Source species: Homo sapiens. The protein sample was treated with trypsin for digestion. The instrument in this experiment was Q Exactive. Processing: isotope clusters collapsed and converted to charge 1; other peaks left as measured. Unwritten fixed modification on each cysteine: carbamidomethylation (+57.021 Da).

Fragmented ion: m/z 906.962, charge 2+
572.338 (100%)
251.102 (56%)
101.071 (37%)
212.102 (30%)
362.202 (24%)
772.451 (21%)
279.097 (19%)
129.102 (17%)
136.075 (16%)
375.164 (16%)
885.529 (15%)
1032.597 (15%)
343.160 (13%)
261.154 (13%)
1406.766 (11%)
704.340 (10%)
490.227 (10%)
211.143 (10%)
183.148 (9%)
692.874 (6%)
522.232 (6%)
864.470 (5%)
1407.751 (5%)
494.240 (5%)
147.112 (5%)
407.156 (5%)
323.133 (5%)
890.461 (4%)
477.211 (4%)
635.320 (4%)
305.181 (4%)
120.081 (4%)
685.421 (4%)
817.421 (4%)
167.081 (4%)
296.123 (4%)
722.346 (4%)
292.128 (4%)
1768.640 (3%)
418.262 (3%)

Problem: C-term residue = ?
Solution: The residue is lysine (K).

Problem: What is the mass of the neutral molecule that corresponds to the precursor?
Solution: That works out to 1811.909 Da: (m/z − 1.00728) × 2.

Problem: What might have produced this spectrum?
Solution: DYQPNYFLSIPITNK
Conf.: 99%
Competing matches: none in contention

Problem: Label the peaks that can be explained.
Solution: 572.34 [y5+] | 251.10 [a2+] | 101.07 [imm. Q] | 212.10 [internal PN] | 362.20 [y3+] | 772.45 [y7+] | 279.10 [b2+] | 129.10 [y1-H2O+] | 136.08 [imm. Y] | 375.16 [internal PNY] | 885.53 [y8+] | 1032.60 [y9+] | 261.15 [y2+] | 1406.77 [y12+] | 211.14 [internal IP] | 183.15 [internal IP-CO] | 522.23 [internal PNYF] | 147.11 [y1+] | 407.16 [b3+] | 635.32 [internal PNYFL] | 120.08 [imm. F] | 685.42 [y6+] | 722.35 [internal PNYFLS] | 292.13 [internal YQ]

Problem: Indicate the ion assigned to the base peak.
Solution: Identity of m/z 572.338: y5+ - the last 5 residues (PITNK), charge 1+.

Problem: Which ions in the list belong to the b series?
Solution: b2 and b3.

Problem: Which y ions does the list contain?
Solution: y1, y2, y3, y5, y6, y7, y8, y9 and y12.

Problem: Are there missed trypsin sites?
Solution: No, none.